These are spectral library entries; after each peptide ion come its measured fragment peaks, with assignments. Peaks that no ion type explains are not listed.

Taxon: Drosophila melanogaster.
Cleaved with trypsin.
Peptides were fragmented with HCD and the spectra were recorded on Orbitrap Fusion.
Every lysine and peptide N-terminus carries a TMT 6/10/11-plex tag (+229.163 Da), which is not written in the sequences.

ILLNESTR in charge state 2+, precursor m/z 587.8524
158.092 12 y1-NH3
175.119 36 y1
230.170 100 whole tag
244.092 6 NE internal
259.139 11 y2-NH3
276.166 5 y2
315.258 30 a1
343.253 43 b1
346.171 6 y3-NH3
363.198 24 y3
456.337 45 b2
569.421 30 b3
578.847 7 prec-H2O^2
606.283 9 y5
683.464 32 b4
719.367 18 y6
784.511 8 a5
812.507 24 b5
832.451 42 y7
899.539 11 b6
Conf.: firm

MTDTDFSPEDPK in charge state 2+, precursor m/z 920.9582
230.170 38 whole tag
333.215 6 a1
342.128 2 PED internal
361.209 9 b1
376.275 14 y1
434.263 2 a2
462.257 5 b2
473.327 100 y2
577.284 20 b3
588.354 3 y3
678.330 3 b4
775.348 2 b5-H2O
793.358 26 b5
814.449 6 y5
883.470 2 y6-H2O
901.481 2 y6
912.432 3 prec-NH3^2
940.425 7 b6
999.463 3 a7
1009.447 2 b7-H2O
1027.458 9 b7
1253.552 2 b9
1368.578 10 b10
1369.582 12 b10 iso1
Conf.: firm

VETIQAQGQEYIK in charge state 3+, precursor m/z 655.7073
136.076 9 immonium Y
186.088 17 QG internal
200.103 14 QA internal
230.171 25 whole tag
258.109 5 QE internal
297.120 9 GQE-H2O internal
301.244 6 a1
315.130 8 GQE internal
329.239 12 b1
376.276 100 y1
458.282 27 b2
489.361 72 y2
531.335 8 a3
541.320 19 b3-H2O
559.330 98 b3
644.420 16 a4
652.425 65 y3
672.414 80 b4
763.457 9 y4-H2O
772.479 12 a5
781.468 36 y4
800.474 79 b5
871.511 34 b6
909.527 6 y5
966.548 20 y6
999.570 13 b7
1056.591 6 b8
Conf.: firm

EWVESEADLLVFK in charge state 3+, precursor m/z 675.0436
120.081 5 immonium F
189.087 3 ES-CO internal
199.071 8 ES-H2O internal
217.082 9 ES internal
230.170 18 whole tag
298.103 3 EAD-H2O internal
316.114 3 EAD internal
359.212 9 b1
376.275 45 y1
403.146 8 SEAD internal
523.344 100 y2
545.292 18 b2
616.365 4 a3
622.412 69 y3
644.360 36 b3
735.496 21 y4
745.408 3 a4
773.403 50 b4
842.425 14 b5-H2O
848.582 3 y5
860.435 18 b5
961.482 3 a6
971.467 4 b6-H2O
989.478 15 b6
1060.515 6 b7
1157.531 3 b8-H2O
1175.541 86 b8
1288.625 10 b9
Conf.: firm

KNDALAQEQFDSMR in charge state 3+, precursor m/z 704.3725
158.093 7 y1-NH3
175.119 38 y1
230.170 66 whole tag
393.191 41 y3
408.753 100 b3^2
444.271 32 b4^2
500.813 29 b5^2
508.219 7 y4
536.332 17 b6^2
600.361 18 b7^2
655.287 9 y5
664.883 15 b8^2
698.696 6 prec-NH3^3
728.912 9 b9^2
783.346 14 y6
816.499 12 b3
887.535 8 b4
912.389 12 y7
1000.619 6 b5
1040.446 11 y8
1111.484 18 y9
1295.605 15 y11
Conf.: firm